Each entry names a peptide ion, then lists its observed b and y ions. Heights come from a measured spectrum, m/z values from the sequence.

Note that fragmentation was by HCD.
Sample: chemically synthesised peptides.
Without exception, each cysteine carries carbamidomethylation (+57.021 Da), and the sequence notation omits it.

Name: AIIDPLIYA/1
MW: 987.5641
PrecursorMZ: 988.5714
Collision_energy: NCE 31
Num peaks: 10
185.128 55 b2+
253.118 14 y2+
298.213 19 b3+
366.202 10 y3+
413.239 49 b4+
510.292 100 b5+
576.339 27 y5+
623.376 94 b6+
736.460 24 b7+
899.524 2 b8+

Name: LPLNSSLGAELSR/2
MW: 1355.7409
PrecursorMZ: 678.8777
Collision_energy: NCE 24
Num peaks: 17
211.144 17 b2+
324.228 7 b3+
375.235 3 y3+
438.271 7 b4+
504.278 3 y4+
525.303 7 b5+
573.809 3 y11++
575.315 3 y5+
612.335 3 b6+
622.336 100 y12++
632.336 23 y6+
725.419 3 b7+
745.420 10 y7+
832.452 13 y8+
919.484 20 y9+
1033.527 27 y10+
1146.611 20 y11+

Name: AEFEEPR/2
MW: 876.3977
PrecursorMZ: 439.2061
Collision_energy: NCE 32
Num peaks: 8
175.119 7 y1+
201.087 32 b2+
272.172 70 y2+
339.166 5 y5++
401.214 24 y3+
530.257 41 y4+
677.325 100 y5+
806.368 7 y6+

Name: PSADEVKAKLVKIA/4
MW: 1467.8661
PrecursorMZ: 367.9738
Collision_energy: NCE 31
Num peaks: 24
185.092 36 b2+
203.139 35 y2+
256.129 25 b3+
272.197 15 y5++
323.899 16 y9+++
331.234 61 y3+
336.244 13 y6++
371.156 100 b4+
371.763 8 y7++
399.703 8 b8++
422.919 12 b12+++
428.934 11 y12+++
430.302 53 y4+
435.810 23 y8++
457.945 14 y13+++
463.751 14 b9++
500.199 50 b5+
543.386 12 y5+
549.866 13 y10++
599.267 15 b6+
607.379 52 y11++
642.898 10 y12++
742.519 12 y7+
870.614 10 y8+

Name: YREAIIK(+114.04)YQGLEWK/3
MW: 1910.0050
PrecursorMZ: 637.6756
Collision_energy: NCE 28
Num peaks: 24
147.113 12 y1+
317.171 2 b5++
320.172 3 b2+
333.192 29 y2+
449.214 4 b3+
462.235 14 y3+
494.782 26 b7++
520.251 16 b4+
575.319 4 y4+
576.314 16 b8++
583.304 22 y8++
632.340 79 y5+
633.336 94 b5+
639.846 13 y9++
640.343 17 b9++
725.396 7 b11++
746.420 100 b6+
760.399 38 y6+
789.917 11 b12++
882.957 4 b13++
923.462 88 y7+
988.557 19 b7+
1151.621 6 b8+
1165.600 21 y8+

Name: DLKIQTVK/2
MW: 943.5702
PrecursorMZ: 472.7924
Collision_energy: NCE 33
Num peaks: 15
147.113 94 y1+
229.118 17 b2+
246.181 18 y2+
299.682 2 b5++
347.229 23 y3+
357.213 9 b3+
358.737 90 y6++
415.279 82 y7++
470.297 16 b4+
475.287 31 y4+
588.372 100 y5+
598.356 8 b5+
699.404 11 b6+
716.466 65 y6+
798.472 4 b7+

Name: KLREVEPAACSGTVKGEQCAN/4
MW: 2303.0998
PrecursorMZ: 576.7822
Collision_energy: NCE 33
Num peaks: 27
133.061 100 y1+
204.098 15 y2+
242.186 2 b2+
313.703 2 b5++
332.194 2 b9+++
364.129 4 y3+
378.224 19 b6++
426.751 15 b7++
462.269 52 b8++
467.238 4 b13+++
497.788 69 b9++
527.330 1 b4+
561.966 1 b16+++
577.803 61 b10++
604.981 13 b17+++
621.319 17 b11++
647.667 9 b18+++
649.830 12 b12++
700.354 21 b13++
701.010 2 b19+++
749.888 16 b14++
755.441 23 b6+
813.935 3 b15++
906.967 7 b17++
923.531 7 b8+
970.997 7 b18++
994.568 13 b9+

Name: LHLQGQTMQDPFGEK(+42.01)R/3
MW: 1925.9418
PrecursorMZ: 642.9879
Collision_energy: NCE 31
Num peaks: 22
175.119 6 y1+
251.150 13 b2+
339.190 2 b6++
339.682 1 y5++
345.224 9 y2+
364.234 10 b3+
388.208 41 y6++
389.714 7 b7++
445.722 2 y7++
474.267 5 y3+
492.293 7 b4+
531.289 36 y4+
549.314 2 b5+
677.373 15 b6+
678.357 29 y5+
775.410 100 y6+
778.421 25 b7+
890.437 21 y7+
909.461 10 b8+
1018.495 14 y8+
1037.520 2 b9+
1152.547 13 b10+

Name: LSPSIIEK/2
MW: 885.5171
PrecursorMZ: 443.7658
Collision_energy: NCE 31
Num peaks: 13
147.113 8 y1+
201.123 28 b2+
276.155 9 y2+
298.176 17 b3+
343.708 100 y6++
385.208 2 b4+
387.224 3 y7++
389.239 16 y3+
498.292 1 b5+
502.324 10 y4+
589.356 31 y5+
686.408 72 y6+
773.440 15 y7+

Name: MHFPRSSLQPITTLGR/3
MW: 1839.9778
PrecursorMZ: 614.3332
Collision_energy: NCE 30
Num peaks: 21
175.119 4 y1+
269.107 59 b2+
345.224 2 y3+
379.232 18 y7++
416.175 22 b3+
422.200 1 b7++
446.272 6 y4+
478.742 6 b8++
542.771 33 b9++
547.320 36 y5+
591.298 4 b10++
647.840 1 b11++
660.404 10 y6+
713.412 59 y13++
757.457 74 y7+
786.946 100 y14++
843.393 1 b7+
855.476 12 y15++
885.515 2 y8+
956.477 13 b8+
1084.536 18 b9+